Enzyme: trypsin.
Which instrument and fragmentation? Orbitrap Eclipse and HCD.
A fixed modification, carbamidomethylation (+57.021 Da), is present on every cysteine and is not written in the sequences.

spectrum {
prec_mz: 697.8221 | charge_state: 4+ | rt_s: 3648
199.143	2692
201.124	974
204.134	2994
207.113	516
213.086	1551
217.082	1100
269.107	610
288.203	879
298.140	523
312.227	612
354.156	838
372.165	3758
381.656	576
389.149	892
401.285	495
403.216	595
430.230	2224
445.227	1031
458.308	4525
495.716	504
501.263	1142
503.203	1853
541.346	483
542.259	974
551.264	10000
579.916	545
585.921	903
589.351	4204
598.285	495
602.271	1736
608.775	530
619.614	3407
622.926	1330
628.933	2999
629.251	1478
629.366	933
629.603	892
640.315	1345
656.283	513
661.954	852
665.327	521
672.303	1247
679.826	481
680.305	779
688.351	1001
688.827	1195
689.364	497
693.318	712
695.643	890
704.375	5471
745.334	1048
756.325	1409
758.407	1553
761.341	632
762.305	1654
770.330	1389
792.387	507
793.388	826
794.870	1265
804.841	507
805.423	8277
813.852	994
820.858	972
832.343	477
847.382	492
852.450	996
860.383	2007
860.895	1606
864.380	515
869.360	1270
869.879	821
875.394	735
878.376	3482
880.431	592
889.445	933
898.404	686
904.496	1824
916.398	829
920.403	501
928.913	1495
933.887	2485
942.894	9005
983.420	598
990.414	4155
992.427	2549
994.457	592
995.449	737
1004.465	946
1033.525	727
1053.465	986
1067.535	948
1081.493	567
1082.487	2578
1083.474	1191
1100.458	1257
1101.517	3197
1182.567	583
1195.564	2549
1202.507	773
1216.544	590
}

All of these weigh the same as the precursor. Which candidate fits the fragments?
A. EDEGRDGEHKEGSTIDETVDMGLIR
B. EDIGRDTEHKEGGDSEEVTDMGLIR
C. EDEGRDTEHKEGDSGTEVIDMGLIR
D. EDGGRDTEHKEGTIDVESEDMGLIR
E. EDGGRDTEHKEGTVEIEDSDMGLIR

EDIGRDTEHKEGGDSEEVTDMGLIR, candidate B. Matched b and y fragment ions: 15 for A, 21 for B, 8 for C, 10 for D and 11 for E.

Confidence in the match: 99%
Interpreted peaks: 217.082: a(2) | 288.203: y(2) | 401.285: y(3) | 403.216: y(7)++ | 458.308: y(4) | 585.921: b(16)+++ | 589.351: y(5) | 628.933: b(17)+++ | 661.954: b(18)+++ | 693.318: precursor-H2O++++ | 695.643: b(19)+++ | 704.375: y(6) | 761.341: b(14)-H2O++ | 770.330: b(14)++ | 804.841: b(15)-H2O++ | 805.423: y(7) | 813.852: b(15)++ | 869.360: b(16)-H2O++ | 878.376: b(16)++ | 898.404: b(8)-H2O | 904.496: y(8) | 916.398: b(8) | 933.887: b(17)-H2O++ | 942.894: b(17)++ | 983.420: b(18)-H2O++ | 992.427: b(18)++ | 1033.525: y(9) | 1053.465: b(9) | 1100.458: b(20)++